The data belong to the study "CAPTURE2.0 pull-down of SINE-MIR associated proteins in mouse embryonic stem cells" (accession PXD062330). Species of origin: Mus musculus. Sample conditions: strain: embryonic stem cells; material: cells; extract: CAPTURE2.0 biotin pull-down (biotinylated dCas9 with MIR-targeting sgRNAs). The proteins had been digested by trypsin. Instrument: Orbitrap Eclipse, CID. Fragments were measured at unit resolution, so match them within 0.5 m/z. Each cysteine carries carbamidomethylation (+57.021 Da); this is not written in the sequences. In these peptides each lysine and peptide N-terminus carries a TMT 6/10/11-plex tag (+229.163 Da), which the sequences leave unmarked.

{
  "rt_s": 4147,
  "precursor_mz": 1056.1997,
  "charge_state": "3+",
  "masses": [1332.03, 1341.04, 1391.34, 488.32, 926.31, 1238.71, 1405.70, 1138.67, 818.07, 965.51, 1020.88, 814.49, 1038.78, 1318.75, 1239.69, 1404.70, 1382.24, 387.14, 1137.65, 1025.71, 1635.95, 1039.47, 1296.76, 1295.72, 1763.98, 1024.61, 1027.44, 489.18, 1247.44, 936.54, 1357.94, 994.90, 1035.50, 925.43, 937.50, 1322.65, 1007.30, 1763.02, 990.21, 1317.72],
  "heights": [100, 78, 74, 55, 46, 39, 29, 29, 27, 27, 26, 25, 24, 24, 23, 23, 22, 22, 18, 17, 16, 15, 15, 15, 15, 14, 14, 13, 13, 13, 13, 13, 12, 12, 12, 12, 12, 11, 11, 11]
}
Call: VQMPEPLLTGPEIQSPTSTEQSVTPDR
Posterior probability: 90%
Molecular formula: C133[13C]4H225N34[15N]O48S
Monoisotopic mass: 3165.6066 Da
Intensity explained: 37%
Bonds covered: 11 of 26
Measured neutral mass: 3165.577 Da
Ion assignments:
  488.32 y_4
  1238.71 b_9
  818.07 b_13 2+
  814.49 b_5
  1239.69 b_9 iso1
  1404.70 y_13
  387.14 y_3
  1137.65 b_8
  1296.76 b_10 iso1
  1295.72 b_10
  1763.98 b_14 iso1
  1024.61 b_7
  489.18 y_4 iso1
  1247.44 b_21 2+
  936.54 y_17 2+
  925.43 b_15 2+
  1763.02 b_14
  1317.72 y_12